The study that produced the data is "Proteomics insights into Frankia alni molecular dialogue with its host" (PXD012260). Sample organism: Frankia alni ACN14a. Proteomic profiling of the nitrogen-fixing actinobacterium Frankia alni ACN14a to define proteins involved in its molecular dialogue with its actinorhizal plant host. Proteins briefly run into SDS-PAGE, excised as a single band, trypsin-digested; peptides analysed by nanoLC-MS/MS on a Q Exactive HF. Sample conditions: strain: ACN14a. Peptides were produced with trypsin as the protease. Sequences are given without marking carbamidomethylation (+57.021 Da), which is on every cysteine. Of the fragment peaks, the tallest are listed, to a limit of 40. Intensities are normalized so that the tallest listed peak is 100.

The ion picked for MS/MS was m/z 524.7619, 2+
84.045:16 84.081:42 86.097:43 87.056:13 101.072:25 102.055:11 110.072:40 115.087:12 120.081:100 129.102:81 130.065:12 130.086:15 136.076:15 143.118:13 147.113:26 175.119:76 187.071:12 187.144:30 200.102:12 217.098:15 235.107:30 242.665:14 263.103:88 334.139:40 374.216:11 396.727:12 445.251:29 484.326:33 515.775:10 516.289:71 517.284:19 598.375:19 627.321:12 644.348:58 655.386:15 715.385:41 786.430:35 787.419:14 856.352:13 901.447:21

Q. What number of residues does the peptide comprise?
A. It has 10 residues.

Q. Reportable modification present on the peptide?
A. No, there is none to report.

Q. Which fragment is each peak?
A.
y1: 175.12
y3: 374.22
y4: 445.25
y5: 516.29
y6: 644.35
y7: 715.39
y8: 786.43
y9: 901.45
b2: 263.10
b3: 334.14
y6-NH3: 627.32
a2: 235.11
int. DA: 187.07
int. AQ: 200.10
Q-NH3 immonium: 84.05
Q immonium: 101.07
F immonium: 120.08

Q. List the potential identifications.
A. FDAAQAAQAR - firm

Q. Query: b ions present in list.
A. b2 and b3.

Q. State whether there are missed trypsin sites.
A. None present.